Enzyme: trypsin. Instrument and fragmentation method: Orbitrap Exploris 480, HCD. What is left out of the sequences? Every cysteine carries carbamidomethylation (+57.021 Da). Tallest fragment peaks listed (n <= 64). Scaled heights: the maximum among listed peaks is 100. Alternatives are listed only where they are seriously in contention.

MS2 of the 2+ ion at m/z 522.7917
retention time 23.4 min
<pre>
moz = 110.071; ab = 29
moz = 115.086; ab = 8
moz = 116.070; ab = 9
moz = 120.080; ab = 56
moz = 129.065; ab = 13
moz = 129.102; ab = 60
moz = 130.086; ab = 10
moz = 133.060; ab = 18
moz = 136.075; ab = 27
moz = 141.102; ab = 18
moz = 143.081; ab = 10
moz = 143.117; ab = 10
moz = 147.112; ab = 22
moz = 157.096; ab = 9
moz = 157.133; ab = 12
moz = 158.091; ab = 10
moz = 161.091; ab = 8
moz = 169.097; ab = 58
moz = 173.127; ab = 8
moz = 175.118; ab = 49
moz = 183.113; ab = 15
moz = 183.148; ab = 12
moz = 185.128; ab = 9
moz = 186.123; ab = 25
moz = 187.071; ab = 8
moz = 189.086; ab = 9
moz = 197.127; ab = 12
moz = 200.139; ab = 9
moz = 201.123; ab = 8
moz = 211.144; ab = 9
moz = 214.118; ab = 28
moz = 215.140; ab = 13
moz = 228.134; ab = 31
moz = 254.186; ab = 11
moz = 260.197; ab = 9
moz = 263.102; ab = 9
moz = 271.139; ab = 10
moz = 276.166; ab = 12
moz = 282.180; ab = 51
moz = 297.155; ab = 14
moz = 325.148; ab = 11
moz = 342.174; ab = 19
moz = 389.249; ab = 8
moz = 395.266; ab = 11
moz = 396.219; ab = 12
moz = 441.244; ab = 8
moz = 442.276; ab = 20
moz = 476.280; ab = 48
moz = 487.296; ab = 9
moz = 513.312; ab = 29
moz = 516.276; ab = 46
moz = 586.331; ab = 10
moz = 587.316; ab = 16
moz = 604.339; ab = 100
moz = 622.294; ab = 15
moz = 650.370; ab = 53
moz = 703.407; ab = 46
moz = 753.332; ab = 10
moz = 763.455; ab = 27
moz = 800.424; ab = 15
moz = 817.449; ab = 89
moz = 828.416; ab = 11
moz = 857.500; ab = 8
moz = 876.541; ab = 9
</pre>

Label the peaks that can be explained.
[(129.07, "b2+"), (158.09, "y1-NH3+"), (175.12, "y1+"), (200.14, "a3+"), (228.13, "b3+"), (271.14, "int GVN"), (276.17, "y2+"), (325.15, "b4-NH3+"), (342.17, "b4+"), (389.25, "y3+"), (441.24, "b5+"), (476.28, "y4+"), (586.33, "y5-H2O+"), (587.32, "y5-NH3+"), (604.34, "y5+"), (703.41, "y6+"), (800.42, "y7-NH3+"), (817.45, "y7+")]

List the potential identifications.
  AGVNVQSLTR (prob. 0.99)

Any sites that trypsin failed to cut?
No.